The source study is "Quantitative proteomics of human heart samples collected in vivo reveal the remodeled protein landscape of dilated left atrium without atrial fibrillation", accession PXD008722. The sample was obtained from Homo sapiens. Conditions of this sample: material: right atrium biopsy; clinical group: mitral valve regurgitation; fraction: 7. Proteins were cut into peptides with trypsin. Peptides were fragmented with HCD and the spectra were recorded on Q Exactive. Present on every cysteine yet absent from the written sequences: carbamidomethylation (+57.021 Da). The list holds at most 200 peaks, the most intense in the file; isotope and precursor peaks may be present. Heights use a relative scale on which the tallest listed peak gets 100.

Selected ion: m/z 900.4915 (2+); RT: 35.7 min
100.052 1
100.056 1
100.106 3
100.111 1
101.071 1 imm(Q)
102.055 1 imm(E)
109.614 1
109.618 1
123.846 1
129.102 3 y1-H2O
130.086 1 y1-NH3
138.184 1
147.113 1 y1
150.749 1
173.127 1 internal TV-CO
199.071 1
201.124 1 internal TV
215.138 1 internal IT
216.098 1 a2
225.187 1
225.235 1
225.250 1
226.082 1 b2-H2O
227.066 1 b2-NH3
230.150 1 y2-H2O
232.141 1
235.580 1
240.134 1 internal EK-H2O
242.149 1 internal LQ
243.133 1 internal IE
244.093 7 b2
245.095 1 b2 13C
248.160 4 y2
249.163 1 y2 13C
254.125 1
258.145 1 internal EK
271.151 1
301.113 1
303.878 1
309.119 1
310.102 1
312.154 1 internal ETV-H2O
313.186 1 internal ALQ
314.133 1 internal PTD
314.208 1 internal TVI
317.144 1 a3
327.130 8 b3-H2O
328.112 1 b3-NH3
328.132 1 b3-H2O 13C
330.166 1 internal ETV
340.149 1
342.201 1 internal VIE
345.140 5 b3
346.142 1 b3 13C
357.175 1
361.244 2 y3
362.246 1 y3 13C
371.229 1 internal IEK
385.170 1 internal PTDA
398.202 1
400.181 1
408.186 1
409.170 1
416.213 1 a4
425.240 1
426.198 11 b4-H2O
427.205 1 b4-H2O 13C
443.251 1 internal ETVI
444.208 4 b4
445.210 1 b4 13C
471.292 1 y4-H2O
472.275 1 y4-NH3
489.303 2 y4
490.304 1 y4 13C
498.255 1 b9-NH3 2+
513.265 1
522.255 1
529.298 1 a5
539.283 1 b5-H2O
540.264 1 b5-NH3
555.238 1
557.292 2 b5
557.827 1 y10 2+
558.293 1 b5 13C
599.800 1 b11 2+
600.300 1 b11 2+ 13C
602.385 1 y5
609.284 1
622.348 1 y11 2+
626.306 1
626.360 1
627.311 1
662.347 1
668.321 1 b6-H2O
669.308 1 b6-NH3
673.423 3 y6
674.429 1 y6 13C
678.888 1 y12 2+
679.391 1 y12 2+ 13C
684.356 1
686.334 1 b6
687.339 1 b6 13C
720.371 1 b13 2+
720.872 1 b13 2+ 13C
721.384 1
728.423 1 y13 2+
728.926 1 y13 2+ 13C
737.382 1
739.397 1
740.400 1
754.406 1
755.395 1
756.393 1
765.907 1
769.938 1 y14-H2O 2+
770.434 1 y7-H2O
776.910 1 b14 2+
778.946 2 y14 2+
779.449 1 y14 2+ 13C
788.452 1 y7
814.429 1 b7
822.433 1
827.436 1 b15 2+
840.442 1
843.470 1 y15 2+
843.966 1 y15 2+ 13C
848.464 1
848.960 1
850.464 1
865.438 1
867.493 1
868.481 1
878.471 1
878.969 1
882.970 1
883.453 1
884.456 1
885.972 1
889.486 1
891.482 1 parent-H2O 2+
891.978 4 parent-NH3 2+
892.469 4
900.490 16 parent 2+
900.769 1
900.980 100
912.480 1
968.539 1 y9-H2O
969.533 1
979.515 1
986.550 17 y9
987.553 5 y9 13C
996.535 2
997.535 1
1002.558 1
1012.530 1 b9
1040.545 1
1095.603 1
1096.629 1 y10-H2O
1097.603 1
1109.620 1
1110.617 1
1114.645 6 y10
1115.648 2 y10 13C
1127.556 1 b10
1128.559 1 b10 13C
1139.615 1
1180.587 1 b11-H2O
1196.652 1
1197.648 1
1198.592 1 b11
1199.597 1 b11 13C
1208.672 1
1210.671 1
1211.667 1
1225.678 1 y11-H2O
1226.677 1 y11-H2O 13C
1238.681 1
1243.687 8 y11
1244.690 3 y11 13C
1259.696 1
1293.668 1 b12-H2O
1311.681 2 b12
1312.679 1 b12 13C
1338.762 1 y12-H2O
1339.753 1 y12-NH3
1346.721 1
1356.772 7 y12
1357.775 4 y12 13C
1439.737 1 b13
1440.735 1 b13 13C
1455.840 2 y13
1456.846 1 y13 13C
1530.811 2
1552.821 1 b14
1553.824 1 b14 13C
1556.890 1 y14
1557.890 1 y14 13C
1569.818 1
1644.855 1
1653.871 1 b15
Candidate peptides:
1. NETVIEKPTDALQITK (prob. 99%)
PTMs: none
Calculated mass: 1798.9676 Da
Mass error: +0.4 ppm
Share of listed intensity explained: 56%
Backbone bonds with an ion: 14 of 15
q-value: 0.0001
Protein's organism: Homo sapiens
Further peaks fit a co-eluting peptide: NRPSSGSLIQVVTTEGR (2+, m/z 900.98): y2 232.141, b2 271.151, y6 662.347, y9 1002.558, b10 1040.545, b11 1139.615, b12 1238.681, y12 1259.696, y13 1346.721, y15 1530.811, b15 1569.818